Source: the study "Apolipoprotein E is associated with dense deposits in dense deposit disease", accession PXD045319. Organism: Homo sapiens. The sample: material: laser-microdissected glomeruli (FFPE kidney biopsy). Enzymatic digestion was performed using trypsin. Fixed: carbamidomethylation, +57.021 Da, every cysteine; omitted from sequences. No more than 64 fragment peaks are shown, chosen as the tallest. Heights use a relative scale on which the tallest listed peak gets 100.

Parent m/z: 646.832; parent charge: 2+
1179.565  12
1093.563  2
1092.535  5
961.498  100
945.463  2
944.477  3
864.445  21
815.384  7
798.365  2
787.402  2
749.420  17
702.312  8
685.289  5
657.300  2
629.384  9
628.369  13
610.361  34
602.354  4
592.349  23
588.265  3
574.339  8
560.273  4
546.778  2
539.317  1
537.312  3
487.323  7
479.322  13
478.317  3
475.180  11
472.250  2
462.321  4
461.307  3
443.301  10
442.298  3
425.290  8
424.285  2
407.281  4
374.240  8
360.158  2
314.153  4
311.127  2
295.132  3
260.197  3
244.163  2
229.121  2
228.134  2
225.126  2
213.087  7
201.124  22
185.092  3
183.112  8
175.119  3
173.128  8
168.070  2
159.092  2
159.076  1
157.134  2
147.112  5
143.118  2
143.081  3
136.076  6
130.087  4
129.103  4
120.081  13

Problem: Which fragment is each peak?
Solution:
961.498 y(8)
201.124 b(2)
864.445 y(7)
749.420 y(6)
120.081 imm F
1179.565 y(10)
475.180 internal-PDFD
173.128 a(2)
183.112 b(2)-H2O
702.312 internal-PDFDLN
374.240 y(3)
213.087 internal-PD
487.323 y(4)
147.112 y(1)
1092.535 y(9)
129.103 y(1)-H2O
602.354 y(5)
314.153 b(3)-H2O
130.087 y(1)-NH3
588.265 internal-PDFDL
944.477 y(8)-NH3
185.092 internal-PD-CO
260.197 y(2)
360.158 internal-PDF
472.250 y(8)-H2O++
228.134 internal-LN
546.778 y(9)++

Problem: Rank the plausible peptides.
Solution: ISMPDFDLNLK
Assignment confidence: confident

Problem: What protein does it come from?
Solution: Neuroblast differentiation-associated protein AHNAK (AHNAK, Q09666), residues 3671 to 3681.

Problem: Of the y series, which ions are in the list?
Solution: y1, y2, y3, y4, y5, y6, y7, y8, y9 and y10.

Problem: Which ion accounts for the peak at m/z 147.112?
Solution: m/z 147.112: y(1), the last residue (K), charge 1+.